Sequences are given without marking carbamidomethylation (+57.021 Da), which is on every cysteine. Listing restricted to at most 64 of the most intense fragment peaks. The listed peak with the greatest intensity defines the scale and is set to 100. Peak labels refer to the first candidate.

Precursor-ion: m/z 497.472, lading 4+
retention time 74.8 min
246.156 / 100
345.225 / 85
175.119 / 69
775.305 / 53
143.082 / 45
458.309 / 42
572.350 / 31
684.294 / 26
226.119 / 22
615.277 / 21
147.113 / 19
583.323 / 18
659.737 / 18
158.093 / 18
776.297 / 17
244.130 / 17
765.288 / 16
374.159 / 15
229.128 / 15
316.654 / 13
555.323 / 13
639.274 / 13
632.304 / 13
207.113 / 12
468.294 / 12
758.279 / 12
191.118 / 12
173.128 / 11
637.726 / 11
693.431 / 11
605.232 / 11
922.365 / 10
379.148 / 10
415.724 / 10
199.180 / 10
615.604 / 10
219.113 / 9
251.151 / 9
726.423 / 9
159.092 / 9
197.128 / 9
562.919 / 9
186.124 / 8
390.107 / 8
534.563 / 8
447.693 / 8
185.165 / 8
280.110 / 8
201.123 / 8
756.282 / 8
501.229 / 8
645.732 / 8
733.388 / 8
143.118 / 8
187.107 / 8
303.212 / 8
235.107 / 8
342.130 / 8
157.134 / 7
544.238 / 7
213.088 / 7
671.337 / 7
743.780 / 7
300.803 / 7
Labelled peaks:
  175.119 y1
  246.156 y2
  345.225 y3
  458.309 y4
  572.350 y5
  726.423 y7
  615.604 y16(3+)
  639.274 y17(3+)
  143.082 b2
  501.229 b5
  615.277 b6
  775.305 b7
  922.365 b8
  659.737 b12(2+)
  765.288 b14(2+)
  158.093 y1-NH3
  229.128 y2-NH3
  555.323 y5-NH3
  758.279 b7-NH3
  379.148 b7-H2O(2+)
  756.282 b14-H2O(2+)
  191.118 int. FA-CO
  219.113 int. FA
  244.130 int. DK
  390.107 int. DNC
Plausible peptides: {"AADKDNCFATEGPNLVAR with a calcium ion in place of two protons (+37.947 Da); the site is not settled": "90%"}
Organism: Rattus norvegicus | Observed mass: 1985.859 Da

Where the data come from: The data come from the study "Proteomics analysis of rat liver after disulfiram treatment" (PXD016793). Biological source: Rattus norvegicus. Recorded for this sample: strain: Sprague-Dawley; material: liver; treatment: none (standard diet alone); dose: 0 mg/kg body weight; medium: standard diet; time: 12 weeks. Digestion protease: trypsin. MS instrument: Q Exactive | fragmentation: HCD.